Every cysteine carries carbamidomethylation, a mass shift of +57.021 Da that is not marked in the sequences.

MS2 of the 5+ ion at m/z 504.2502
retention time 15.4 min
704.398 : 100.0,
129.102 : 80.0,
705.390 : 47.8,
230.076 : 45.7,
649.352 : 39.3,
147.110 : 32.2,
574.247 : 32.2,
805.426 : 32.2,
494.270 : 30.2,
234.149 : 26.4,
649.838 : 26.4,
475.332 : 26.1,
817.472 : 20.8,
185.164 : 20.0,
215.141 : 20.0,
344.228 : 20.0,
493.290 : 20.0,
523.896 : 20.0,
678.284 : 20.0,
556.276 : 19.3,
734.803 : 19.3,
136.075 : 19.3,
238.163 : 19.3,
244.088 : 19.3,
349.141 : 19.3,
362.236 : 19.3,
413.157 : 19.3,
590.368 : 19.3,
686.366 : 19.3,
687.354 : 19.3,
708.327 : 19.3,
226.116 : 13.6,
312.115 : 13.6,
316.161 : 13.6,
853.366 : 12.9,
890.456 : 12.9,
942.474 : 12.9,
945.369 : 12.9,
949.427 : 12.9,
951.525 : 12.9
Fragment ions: 129.102 [y1-H2O] | 147.110 [y1] | 215.141 [b2] | 234.149 [y2] | 238.163 [y4²⁺] | 344.228 [y3-H2O] | 362.236 [y3] | 413.157 [internal HQM[Oxidation]] | 475.332 [y4] | 687.354 [y6-NH3] | 704.398 [y6] | 817.472 [y7]
Best candidate: ITEQDHQM[Oxidation]KQTENTLNDLKSK (very likely)
Modifications: oxidation on M8 | Elemental formula: C103H173N31O40S | Theoretical neutral mass: 2516.2177 Da | Share of listed intensity explained: 40% | Cleavages seen: 7 of 20 | Protein match: Uncharacterized protein LOC122136657 (LOC122136657, A0A9Q9ZX07) | Protein positions: 145-165 | Observed mass: 2516.215 Da

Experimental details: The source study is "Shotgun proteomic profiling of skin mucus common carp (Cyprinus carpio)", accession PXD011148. The sample originates from Cyprinus carpio. Recorded for this sample: material: skin mucus; treatment: Ichthyophthirius multifiliis exposure by cohabitation; time: 1 day post-exposure; group: exposed 1 day. Proteins were subjected to digestion with trypsin. These spectra were measured on TripleTOF 5600.